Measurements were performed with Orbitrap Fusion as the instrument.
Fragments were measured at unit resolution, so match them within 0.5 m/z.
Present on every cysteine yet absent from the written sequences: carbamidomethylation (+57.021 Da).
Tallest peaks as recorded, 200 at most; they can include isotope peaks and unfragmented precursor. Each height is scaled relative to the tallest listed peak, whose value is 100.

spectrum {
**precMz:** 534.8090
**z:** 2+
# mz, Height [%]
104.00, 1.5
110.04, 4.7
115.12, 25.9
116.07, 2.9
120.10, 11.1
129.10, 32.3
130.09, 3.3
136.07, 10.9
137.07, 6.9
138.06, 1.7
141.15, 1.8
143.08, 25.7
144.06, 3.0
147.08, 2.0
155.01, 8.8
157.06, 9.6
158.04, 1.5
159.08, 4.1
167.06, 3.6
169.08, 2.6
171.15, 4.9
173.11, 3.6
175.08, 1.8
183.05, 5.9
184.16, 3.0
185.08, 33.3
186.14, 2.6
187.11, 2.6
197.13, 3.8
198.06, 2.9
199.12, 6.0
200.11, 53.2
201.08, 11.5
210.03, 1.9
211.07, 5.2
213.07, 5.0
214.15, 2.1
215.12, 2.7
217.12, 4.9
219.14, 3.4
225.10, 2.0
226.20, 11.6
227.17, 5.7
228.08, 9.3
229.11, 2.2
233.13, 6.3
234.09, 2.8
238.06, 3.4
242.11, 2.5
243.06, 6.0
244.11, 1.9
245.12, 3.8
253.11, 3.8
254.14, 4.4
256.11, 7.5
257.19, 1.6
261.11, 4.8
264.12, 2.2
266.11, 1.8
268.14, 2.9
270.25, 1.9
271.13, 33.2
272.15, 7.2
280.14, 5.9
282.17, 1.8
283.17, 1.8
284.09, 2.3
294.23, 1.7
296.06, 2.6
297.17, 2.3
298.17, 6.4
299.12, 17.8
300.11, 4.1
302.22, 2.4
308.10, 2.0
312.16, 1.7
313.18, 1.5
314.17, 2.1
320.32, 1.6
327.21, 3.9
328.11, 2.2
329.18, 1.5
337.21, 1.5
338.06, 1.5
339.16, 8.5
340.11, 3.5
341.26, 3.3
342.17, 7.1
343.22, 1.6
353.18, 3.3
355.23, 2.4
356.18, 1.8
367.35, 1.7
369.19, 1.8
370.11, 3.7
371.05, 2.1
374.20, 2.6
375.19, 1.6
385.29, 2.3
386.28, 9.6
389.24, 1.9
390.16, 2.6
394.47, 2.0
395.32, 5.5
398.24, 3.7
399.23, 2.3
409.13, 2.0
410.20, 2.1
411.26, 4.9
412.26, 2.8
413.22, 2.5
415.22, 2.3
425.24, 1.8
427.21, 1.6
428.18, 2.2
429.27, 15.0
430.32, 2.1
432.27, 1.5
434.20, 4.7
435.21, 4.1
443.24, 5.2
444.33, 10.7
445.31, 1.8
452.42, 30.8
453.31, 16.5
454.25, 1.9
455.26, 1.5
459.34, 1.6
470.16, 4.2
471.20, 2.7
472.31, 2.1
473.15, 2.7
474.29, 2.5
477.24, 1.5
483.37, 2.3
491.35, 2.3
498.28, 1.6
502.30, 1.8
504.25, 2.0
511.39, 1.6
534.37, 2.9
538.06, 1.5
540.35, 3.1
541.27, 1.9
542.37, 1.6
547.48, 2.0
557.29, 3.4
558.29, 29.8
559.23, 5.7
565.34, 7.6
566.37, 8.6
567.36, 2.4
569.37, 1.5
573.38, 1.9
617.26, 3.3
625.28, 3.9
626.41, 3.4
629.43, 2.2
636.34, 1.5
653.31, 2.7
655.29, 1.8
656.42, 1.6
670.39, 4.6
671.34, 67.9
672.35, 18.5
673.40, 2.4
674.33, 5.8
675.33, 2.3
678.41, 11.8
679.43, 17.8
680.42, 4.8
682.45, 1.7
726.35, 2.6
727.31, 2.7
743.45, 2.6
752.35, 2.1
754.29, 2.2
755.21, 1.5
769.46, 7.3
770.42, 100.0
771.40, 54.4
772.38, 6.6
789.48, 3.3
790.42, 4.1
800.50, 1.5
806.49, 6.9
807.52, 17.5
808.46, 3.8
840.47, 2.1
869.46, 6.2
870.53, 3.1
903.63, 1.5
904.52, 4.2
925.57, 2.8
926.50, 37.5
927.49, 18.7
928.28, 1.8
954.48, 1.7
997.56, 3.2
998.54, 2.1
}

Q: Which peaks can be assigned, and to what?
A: 185.08 is y(1) +R(+10.01), 298.17 is y(2) +I, 429.27 is y(3) +M, 558.29 is y(4) +E, 671.34 is y(5) +L, 770.42 is y(6) +V, 869.46 is y(7) +V, 926.50 is y(8) +G, 997.56 is y(9) +A, 143.08 is b(2) +AA, 200.11 is b(3) +G, 299.12 is b(4) +V, 398.24 is b(5) +V, 411.26 is y(3)-H2O, 653.31 is y(5)-H2O, 115.12 is a(2), 271.13 is a(4), 430.32 is y(3) iso1, 559.23 is y(4) iso1, 672.35 is y(5) iso1, 870.53 is y(7) iso1, 927.49 is y(8) iso1, 998.54 is y(9) iso1

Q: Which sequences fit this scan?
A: AAGVVLEMIR(+10.01)
Match confidence: confident

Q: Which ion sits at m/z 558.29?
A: For m/z 558.29, the assignment is y(4): the last 4 residues (EMIR), charge 1+.